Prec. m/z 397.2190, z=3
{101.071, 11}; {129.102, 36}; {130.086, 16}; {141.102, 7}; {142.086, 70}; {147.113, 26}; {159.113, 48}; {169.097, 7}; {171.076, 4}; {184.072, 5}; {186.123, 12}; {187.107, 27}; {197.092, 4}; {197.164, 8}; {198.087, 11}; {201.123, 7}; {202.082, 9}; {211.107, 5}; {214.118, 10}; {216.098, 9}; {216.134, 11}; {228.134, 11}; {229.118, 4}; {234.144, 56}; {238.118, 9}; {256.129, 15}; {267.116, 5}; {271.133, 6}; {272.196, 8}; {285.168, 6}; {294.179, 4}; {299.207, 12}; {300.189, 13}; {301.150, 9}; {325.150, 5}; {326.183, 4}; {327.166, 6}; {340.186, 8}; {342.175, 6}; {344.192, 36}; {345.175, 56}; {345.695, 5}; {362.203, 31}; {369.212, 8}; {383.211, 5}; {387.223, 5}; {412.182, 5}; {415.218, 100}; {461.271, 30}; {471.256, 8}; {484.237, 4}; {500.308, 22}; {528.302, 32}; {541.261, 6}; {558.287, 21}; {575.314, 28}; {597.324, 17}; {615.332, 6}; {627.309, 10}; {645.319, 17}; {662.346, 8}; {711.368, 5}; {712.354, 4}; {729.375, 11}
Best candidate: K[Carboxymethyl]LDLSNVQSK
Estimated confidence: likely, 75%
Annotation: 101.071 [Imm-Q]; 129.102 [y1-H2O]; 130.086 [y1-NH3]; 142.086 [b2-NH3++]; 147.113 [y1]; 159.113 [a1]; 184.072 [int(SN-H2O)]; 186.123 [int(NV-CO)]; 198.087 [int(QS-H2O)]; 201.123 [int(LS)]; 202.082 [int(SN)]; 214.118 [int(NV)]; 216.098 [int(QS)]; 216.134 [y2-H2O]; 228.134 [int(VQ)]; 229.118 [int(LD)]; 234.144 [y2]; 272.196 [a2]; 300.189 [b2]; 301.150 [int(SNV)]; 342.175 [int(NVQ)]; 344.192 [y3-H2O]; 345.175 [y3-NH3]; 362.203 [y3]; 387.223 [a3]; 415.218 [b3]; 461.271 [y4]; 500.308 [a4]; 528.302 [b4]; 558.287 [y5-NH3]; 575.314 [y5]; 597.324 [b5-H2O]; 615.332 [b5]; 645.319 [y6-NH3]; 662.346 [y6]; 711.368 [b6-H2O]; 712.354 [b6-NH3]; 729.375 [b6]

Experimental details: Taxonomy: Homo sapiens. The sample: material: recombinant tau 0N4R protein; genotype: wild type tau; treatment: PKA then SAPK4 phosphorylation. enzyme=trypsin. The experiment used Q Exactive as its mass spectrometer.